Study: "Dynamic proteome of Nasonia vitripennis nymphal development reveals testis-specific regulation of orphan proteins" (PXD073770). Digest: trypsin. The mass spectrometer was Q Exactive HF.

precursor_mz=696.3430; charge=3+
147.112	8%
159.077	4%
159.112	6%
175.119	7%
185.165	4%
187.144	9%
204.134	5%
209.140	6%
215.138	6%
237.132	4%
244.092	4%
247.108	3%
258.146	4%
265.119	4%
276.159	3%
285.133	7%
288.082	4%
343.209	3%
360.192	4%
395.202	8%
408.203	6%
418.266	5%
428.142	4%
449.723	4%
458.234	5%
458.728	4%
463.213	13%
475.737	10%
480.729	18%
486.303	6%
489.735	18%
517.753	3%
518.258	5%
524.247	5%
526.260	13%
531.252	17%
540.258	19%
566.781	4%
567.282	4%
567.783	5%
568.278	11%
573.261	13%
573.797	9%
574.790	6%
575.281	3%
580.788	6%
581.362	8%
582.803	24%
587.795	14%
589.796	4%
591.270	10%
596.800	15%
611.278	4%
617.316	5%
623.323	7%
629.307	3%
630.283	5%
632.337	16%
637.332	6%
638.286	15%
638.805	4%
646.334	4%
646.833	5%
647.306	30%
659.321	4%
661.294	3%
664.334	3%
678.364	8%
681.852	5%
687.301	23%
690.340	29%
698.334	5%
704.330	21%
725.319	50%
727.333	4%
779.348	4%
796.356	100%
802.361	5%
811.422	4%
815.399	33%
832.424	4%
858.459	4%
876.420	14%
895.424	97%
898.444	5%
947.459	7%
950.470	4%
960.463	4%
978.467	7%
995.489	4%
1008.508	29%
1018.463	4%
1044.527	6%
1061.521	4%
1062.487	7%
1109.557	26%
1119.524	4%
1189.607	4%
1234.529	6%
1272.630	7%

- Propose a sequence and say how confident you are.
  SVRDDGGKYTIVASNEYGR - high

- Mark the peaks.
  796.36: y7 | 895.42: y8 | 725.32: y6 | 815.40: b8 | 1008.51: y9 | 690.34: prec-H2O+++ | 1109.56: y10 | 687.30: b7 | 540.26: b10++ | 480.73: b9-H2O++ | 489.74: b9++ | 531.25: b10-H2O++ | 596.80: b11++ | 638.29: y5 | 587.80: b11-H2O++ | 573.26: b5 | 187.14: internal-TI-CO | 395.20: y3 | 978.47: b9 | 175.12: y1 | 1062.49: b10-NH3 | 637.33: b12-H2O++ | 159.11: a2 | 408.20: b8++ | 215.14: internal-TI | 646.83: b12++ 13C | 458.23: b4 | 630.28: b6 | 681.85: b13++ | 524.25: y4 | 646.33: b12++ | 258.15: internal-VAS | 288.08: internal-DDG | 265.12: internal-YT | 159.08: internal-AS | 950.47: a9 | 244.09: internal-NE | 247.11: internal-YT-H2O | 343.21: b3